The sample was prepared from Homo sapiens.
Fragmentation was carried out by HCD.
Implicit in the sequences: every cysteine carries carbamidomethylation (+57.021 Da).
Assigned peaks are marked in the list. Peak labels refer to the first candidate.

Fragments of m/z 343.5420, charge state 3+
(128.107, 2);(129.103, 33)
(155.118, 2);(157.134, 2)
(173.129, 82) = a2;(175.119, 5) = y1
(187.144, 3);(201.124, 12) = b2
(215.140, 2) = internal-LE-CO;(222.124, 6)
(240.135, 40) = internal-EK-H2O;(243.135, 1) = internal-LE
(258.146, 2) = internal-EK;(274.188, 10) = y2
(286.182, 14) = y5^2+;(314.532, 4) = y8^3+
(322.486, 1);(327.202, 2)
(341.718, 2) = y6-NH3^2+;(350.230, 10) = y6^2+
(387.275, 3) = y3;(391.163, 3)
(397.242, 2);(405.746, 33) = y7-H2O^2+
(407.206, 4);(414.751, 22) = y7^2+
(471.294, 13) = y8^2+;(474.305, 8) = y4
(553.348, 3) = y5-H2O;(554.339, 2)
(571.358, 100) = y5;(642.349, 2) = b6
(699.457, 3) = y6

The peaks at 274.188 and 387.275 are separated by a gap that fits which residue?
The peaks are 113.087 apart, matching leucine or isoleucine (L/I) with residue mass 113.084.

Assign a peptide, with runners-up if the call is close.
1. SLEKPSIVR (0.99)